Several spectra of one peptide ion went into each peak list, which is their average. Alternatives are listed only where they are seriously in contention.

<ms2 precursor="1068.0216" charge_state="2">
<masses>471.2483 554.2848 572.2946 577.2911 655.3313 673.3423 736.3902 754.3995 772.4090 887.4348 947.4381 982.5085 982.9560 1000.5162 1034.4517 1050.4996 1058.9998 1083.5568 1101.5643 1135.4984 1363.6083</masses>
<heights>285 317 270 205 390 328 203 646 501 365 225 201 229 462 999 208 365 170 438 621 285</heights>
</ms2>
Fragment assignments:
577.29 y5
1034.45 y9
1135.50 y10
1363.61 y12
947.44 y18(2+)
982.96 y19(2+)
471.25 b6
572.29 b7
673.34 b8
772.41 b9
887.43 b10
1000.52 b11
1101.56 b12
554.28 b7-H2O
655.33 b8-H2O
754.40 b9-H2O
982.51 b11-H2O
1083.56 b12-H2O
1059.00 p-H2O(2+)
Likeliest peptide: AVAAGTTTVDITPEC[Carbamidomethyl]AGMLEK
Match confidence: 99%
Other possibilities: n/a
Modifications: carbamidomethylation on C15
Theoretical neutral mass: 2134.0286 Da
Matched intensity: 95%
Cleavages seen: 10 of 20

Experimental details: The sample comes from Zea mays. The fragments were produced by CID.